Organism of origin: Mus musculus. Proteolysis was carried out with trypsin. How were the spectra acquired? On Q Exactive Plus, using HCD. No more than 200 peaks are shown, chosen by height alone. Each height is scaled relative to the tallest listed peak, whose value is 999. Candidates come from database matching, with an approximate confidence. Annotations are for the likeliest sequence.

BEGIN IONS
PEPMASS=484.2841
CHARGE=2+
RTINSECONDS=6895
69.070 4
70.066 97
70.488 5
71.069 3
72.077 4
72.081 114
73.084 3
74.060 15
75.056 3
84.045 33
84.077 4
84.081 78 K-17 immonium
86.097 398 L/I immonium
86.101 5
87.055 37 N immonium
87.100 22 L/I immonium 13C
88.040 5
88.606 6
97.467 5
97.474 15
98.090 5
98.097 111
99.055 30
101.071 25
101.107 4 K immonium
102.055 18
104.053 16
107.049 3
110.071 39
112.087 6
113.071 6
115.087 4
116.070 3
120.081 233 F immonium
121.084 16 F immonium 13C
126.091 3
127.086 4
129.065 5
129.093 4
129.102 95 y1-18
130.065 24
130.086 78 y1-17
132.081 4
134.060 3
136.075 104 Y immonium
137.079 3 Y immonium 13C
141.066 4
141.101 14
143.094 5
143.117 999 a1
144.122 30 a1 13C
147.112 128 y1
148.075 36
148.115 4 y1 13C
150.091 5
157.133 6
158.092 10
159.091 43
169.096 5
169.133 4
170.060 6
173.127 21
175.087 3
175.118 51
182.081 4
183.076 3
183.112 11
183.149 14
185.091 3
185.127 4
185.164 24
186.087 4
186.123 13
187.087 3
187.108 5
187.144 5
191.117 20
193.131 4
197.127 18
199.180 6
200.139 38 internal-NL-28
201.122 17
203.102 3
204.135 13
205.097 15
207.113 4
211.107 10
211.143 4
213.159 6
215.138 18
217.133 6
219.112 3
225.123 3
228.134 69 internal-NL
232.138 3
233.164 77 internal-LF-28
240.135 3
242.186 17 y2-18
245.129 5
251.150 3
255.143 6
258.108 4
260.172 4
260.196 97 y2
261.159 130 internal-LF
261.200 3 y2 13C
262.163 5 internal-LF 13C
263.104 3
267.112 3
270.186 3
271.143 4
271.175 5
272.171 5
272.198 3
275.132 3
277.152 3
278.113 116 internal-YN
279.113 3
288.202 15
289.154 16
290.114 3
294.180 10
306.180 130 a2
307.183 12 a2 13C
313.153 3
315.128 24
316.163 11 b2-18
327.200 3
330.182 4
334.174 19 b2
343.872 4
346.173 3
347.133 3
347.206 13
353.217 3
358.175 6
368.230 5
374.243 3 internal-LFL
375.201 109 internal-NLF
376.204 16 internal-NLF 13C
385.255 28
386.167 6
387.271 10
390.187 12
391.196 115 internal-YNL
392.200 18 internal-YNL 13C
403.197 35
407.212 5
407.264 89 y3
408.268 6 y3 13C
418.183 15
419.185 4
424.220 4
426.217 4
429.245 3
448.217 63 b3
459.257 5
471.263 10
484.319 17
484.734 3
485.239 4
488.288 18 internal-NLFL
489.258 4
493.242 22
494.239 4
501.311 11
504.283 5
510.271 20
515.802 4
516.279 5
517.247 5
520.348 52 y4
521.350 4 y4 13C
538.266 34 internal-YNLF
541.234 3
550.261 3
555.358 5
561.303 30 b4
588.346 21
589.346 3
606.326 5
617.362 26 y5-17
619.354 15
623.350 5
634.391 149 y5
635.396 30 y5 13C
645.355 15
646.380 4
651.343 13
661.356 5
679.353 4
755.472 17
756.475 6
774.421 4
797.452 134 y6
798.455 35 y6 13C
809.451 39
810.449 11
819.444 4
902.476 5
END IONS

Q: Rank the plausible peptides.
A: (cam)-LYNLFLK [very likely]

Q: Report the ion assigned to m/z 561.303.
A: m/z 561.303, ion b4, the first 4 residues (LYNL), charge 1+.